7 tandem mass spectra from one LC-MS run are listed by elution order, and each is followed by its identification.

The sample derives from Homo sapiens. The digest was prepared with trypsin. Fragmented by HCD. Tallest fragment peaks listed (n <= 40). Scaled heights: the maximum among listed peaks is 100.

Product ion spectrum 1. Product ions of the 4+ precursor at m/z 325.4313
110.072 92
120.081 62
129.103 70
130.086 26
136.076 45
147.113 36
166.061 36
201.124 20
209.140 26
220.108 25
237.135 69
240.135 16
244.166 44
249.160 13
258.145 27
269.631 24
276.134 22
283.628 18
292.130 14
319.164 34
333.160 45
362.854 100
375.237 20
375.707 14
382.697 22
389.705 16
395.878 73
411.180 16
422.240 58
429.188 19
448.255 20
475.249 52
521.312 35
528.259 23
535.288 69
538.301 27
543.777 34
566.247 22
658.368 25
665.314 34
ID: LVHYQHVFQK
Conf.: almost certain, 99%
Mods: none | Precursor error: +2.3 ppm | From protein: Calpain-13 (CAPN13, Q6MZZ7) | Location: 570-579
Peak assignments: {"110.072": "Imm-H", "120.081": "Imm-F", "129.103": "y(1)-H2O", "130.086": "y(1)-NH3", "136.076": "Imm-Y", "147.113": "y(1)", "209.140": "VH-CO internal", "237.135": "VH internal", "258.145": "y(2)-NH3", "276.134": "FQ internal", "292.130": "YQ internal", "362.854": "y(8)^3", "389.705": "b(6)^2", "395.878": "y(9)^3", "422.240": "y(3)", "429.188": "HYQ internal", "475.249": "y(7)^2", "521.312": "y(4)", "528.259": "VHYQ internal", "543.777": "y(8)^2", "566.247": "HYQH internal", "658.368": "y(5)"}

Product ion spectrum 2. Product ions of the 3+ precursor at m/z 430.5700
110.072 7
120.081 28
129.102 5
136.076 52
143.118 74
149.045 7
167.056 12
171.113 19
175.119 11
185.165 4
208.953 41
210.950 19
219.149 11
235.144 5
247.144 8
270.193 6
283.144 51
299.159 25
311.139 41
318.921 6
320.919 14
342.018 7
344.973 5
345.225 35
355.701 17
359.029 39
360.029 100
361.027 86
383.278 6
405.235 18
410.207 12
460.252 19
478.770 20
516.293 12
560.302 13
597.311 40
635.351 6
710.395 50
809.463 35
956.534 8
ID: AVYFVLHDGLR
Conf.: highly likely, 90%
Mods: none | Precursor error: -3.6 ppm | From protein: Nischarin (NISCH, Q9Y2I1) | Location: 1186-1196
Peak assignments: {"110.072": "Imm-H", "120.081": "Imm-F", "136.076": "Imm-Y", "143.118": "a(2)", "171.113": "b(2)", "175.119": "y(1)", "219.149": "FV-CO internal", "247.144": "FV internal", "270.193": "y(2)-H2O", "283.144": "YF-CO internal", "299.159": "y(5)^2", "311.139": "YF internal", "345.225": "y(3)", "355.701": "y(6)^2", "405.235": "y(7)^2", "410.207": "VYF internal", "460.252": "y(4)", "478.770": "y(8)^2", "560.302": "y(9)^2", "597.311": "y(5)", "710.395": "y(6)", "809.463": "y(7)", "956.534": "y(8)"}

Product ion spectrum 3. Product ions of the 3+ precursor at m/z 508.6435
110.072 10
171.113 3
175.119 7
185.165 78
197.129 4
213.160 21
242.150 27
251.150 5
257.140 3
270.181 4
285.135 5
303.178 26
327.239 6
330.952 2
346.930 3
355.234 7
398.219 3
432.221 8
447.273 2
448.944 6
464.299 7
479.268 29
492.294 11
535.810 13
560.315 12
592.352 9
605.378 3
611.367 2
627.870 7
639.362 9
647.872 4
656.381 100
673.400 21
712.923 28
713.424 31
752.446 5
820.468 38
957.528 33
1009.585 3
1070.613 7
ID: VLGALLHFLKEQR
Conf.: almost certain, 99%
Mods: none | Precursor error: +6.7 ppm | From protein: Protein 4.2 (EPB42, P16452) | Location: 214-226
Peak assignments: {"110.072": "Imm-H", "171.113": "LG internal", "175.119": "y(1)", "185.165": "a(2)", "213.160": "b(2)", "242.150": "LGA internal", "251.150": "LH internal", "257.140": "HF-CO internal", "270.181": "b(3)", "285.135": "HF internal", "303.178": "y(2)", "355.234": "LGAL internal", "398.219": "LHF internal", "432.221": "y(3)", "479.268": "y(7)^2", "535.810": "y(8)^2", "560.315": "y(4)", "592.352": "y(9)^2", "611.367": "b(11)^2", "627.870": "y(10)^2", "647.872": "y(11)-NH3^2", "656.381": "y(11)^2", "673.400": "y(5)", "712.923": "y(12)^2", "713.424": "y(12)^2 13C", "820.468": "y(6)", "957.528": "y(7)", "1070.613": "y(8)"}

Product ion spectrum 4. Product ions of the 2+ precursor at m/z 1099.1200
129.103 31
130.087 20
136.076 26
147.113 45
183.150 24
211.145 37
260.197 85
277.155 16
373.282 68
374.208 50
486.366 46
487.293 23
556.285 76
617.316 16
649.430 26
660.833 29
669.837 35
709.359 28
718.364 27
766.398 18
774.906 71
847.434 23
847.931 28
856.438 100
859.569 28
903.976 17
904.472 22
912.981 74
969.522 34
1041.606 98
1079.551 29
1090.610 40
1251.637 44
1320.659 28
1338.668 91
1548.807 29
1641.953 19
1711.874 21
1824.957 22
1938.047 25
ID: DNGIRPPSLETASPLYLLLK
Conf.: almost certain, 99%
Mods: none | Precursor error: +4.6 ppm | From protein: Protein 4.2 (EPB42, P16452) | Location: 461-480
Peak assignments: {"129.103": "y(1)-H2O", "130.087": "y(1)-NH3", "136.076": "Imm-Y", "147.113": "y(1)", "183.150": "PL-CO internal", "211.145": "PL internal", "260.197": "y(2)", "277.155": "LY internal", "373.282": "y(3)", "374.208": "PLY internal", "486.366": "y(4)", "487.293": "PLYL internal", "556.285": "b(5)", "617.316": "b(12)-H2O^2", "649.430": "y(5)", "660.833": "b(13)-H2O^2", "669.837": "b(13)^2", "709.359": "b(14)-H2O^2", "718.364": "b(14)^2", "766.398": "b(15)-NH3^2", "774.906": "b(15)^2", "847.434": "b(16)-H2O^2", "847.931": "b(16)-NH3^2", "856.438": "b(16)^2", "859.569": "y(7)", "903.976": "b(17)-H2O^2", "904.472": "b(17)-NH3^2", "912.981": "b(17)^2", "969.522": "b(18)^2", "1041.606": "y(19)^2", "1079.551": "b(10)", "1090.610": "prec-NH3^2", "1251.637": "b(12)", "1320.659": "b(13)-H2O", "1338.668": "b(13)", "1548.807": "b(15)", "1641.953": "y(15)", "1711.874": "b(16)", "1824.957": "b(17)", "1938.047": "b(18)"}

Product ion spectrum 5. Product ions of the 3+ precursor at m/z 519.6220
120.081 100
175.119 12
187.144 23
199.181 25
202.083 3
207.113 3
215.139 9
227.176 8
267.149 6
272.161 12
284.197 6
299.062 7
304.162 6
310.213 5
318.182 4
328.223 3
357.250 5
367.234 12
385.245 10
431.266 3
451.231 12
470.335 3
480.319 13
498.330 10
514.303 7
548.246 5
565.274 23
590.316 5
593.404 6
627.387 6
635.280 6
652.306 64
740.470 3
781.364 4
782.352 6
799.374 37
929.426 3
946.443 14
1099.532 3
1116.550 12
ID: IITIGLFFSNFER
Conf.: almost certain, 99%
Mods: none | Precursor error: +2.8 ppm | From protein: Protein 4.2 (EPB42, P16452) | Location: 542-554
Peak assignments: {"120.081": "Imm-F", "175.119": "y(1)", "187.144": "IT-CO internal", "199.181": "a(2)", "202.083": "SN internal", "215.139": "IT internal", "227.176": "b(2)", "272.161": "TIG internal", "284.197": "IGL internal", "304.162": "y(2)", "310.213": "b(3)-H2O", "318.182": "GLF internal", "328.223": "b(3)", "385.245": "ITIG internal", "431.266": "IGLF internal", "451.231": "y(3)", "470.335": "a(5)", "480.319": "b(5)-H2O", "498.330": "b(5)", "548.246": "y(4)-NH3", "565.274": "y(4)", "593.404": "b(6)-H2O", "635.280": "y(5)-NH3", "652.306": "y(5)", "740.470": "b(7)-H2O", "781.364": "y(6)-H2O", "782.352": "y(6)-NH3", "799.374": "y(6)", "946.443": "y(7)", "1099.532": "y(9)-NH3", "1116.550": "y(9)"}

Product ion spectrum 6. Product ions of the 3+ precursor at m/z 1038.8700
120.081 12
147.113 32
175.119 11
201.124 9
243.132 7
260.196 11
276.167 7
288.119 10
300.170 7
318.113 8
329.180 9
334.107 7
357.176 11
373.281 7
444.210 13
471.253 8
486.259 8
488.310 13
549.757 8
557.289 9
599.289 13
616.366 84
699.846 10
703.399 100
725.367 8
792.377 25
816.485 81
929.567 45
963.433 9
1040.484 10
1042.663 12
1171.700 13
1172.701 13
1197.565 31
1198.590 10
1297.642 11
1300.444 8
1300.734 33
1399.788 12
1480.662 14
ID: FPEHTIMAGNVVTGEMVEELILSGADIIK at M+1
Conf.: highly likely, 90%
Mods: none | From protein: GMP reductase 1 (GMPR, P36959) | Location: 149-177
Peak assignments: {"120.081": "Imm-F", "147.113": "y(1)", "201.124": "VT internal", "243.132": "EL internal", "260.196": "y(2)", "288.119": "TGE internal", "300.170": "y(6)-NH3^2", "318.113": "GEM internal", "329.180": "LSGA internal", "357.176": "GADI internal", "373.281": "y(3)", "488.310": "y(4)", "549.757": "b(10)^2", "599.289": "b(11)^2", "616.366": "y(6)", "703.399": "y(7)", "725.367": "b(6)", "792.377": "b(15)^2", "816.485": "y(8)", "929.567": "y(9)", "963.433": "b(18)-NH3^2", "1042.663": "y(10)", "1171.700": "y(11)", "1172.701": "y(11) 13C", "1197.565": "b(11)", "1300.734": "y(12)", "1399.788": "y(13)"}

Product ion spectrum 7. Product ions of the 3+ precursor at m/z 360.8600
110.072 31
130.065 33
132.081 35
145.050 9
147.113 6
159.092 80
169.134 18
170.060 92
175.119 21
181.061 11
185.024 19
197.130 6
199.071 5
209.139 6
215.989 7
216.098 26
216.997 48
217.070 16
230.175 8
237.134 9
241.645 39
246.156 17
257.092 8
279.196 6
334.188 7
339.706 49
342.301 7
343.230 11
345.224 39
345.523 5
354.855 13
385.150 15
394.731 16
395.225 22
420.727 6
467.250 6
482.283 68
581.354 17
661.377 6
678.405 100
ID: WSQ(+0.98)PVHVAR
Conf.: highly likely, 85%
Other contenders: WSQPVHVAR at M+1 (less likely, 15%)
Mods: deamidation on Q3 | Precursor error: +6.4 ppm | From protein: Protein 4.2 (EPB42, P16452) | Location: 205-213
Peak assignments, assuming the first: {"110.072": "Imm-H", "159.092": "Imm-W", "169.134": "PV-CO internal", "175.119": "y(1)", "197.130": "PV internal", "209.139": "VH-CO internal", "237.134": "VH internal", "241.645": "y(4)^2", "246.156": "y(2)", "334.188": "PVH internal", "339.706": "y(6)^2", "345.224": "y(3)", "354.855": "prec-H2O^3", "385.150": "b(3)-H2O", "482.283": "y(4)", "581.354": "y(5)", "661.377": "y(6)-NH3", "678.405": "y(6)"}